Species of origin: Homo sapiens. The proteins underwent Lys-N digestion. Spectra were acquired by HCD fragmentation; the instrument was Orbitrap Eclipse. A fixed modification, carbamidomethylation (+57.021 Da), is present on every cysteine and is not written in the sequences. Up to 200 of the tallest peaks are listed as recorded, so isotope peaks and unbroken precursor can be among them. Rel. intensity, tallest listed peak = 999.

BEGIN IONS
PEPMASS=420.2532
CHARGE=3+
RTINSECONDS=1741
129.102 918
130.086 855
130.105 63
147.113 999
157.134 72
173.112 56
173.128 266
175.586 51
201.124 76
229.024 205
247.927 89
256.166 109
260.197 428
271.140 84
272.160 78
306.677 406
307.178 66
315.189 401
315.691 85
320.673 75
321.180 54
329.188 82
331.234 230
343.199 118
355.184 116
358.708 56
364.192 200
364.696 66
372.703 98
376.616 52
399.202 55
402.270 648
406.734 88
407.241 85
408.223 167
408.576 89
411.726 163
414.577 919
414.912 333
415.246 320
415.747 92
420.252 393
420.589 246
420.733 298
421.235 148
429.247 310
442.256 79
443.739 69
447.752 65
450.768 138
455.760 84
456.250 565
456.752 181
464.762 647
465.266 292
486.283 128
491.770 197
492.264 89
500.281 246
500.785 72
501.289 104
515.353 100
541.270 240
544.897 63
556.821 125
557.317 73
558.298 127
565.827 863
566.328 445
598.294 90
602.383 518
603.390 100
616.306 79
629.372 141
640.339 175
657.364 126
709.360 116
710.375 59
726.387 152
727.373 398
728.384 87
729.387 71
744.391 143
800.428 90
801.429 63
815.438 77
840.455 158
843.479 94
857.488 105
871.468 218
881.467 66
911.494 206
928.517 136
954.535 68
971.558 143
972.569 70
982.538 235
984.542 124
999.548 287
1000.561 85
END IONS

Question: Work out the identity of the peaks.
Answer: 129.102 y1-H2O, 130.086 y1-NH3, 130.105 y1-H2O isotope, 147.113 y1, 173.128 internal SL-CO, 201.124 internal SL, 256.166 internal LAA, 260.197 y2, 271.140 b5-NH3(2+), 272.160 internal SLA, 320.673 b6-NH3(2+), 329.188 b6(2+), 331.234 y3, 343.199 internal SLAA, 364.192 b7-NH3(2+), 364.696 b7-NH3(2+) isotope, 372.703 b7(2+), 402.270 y4, 414.577 parent-NH3(3+), 414.912 parent-NH3(3+) isotope, 415.246 parent-NH3(3+) 2nd isotope, 420.252 parent(3+), 420.589 parent(3+) isotope, 429.247 b8(2+), 455.760 b9-H2O(2+), 456.250 b9-NH3(2+), 456.752 b9-NH3(2+) isotope, 464.762 b9(2+), 465.266 b9(2+) isotope, 491.770 b10-NH3(2+), 500.281 b10(2+), 500.785 b10(2+) isotope, 515.353 y5, 541.270 b5-NH3, 556.821 b11(2+), 557.317 b11(2+) isotope, 558.298 b5, 565.827 y11(2+), 566.328 y11(2+) isotope, 602.383 y6, 603.390 y6 isotope, 629.372 a6, 640.339 b6-NH3, 657.364 b6, 726.387 b7-H2O, 727.373 b7-NH3, 744.391 b7, 840.455 b8-NH3, 857.488 b8, 911.494 b9-NH3, 928.517 b9, 971.558 a10, 972.569 a10 isotope, 982.538 b10-NH3, 999.548 b10

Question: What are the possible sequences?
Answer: KERSGVSLAALK 99%

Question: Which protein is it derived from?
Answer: Histone H1.4 (H1-4, P10412), residues 52 to 63; number of other genes with the same peptide: 2.

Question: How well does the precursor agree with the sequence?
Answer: Against the calculated m/z of 420.2541, the error is -2.2 ppm.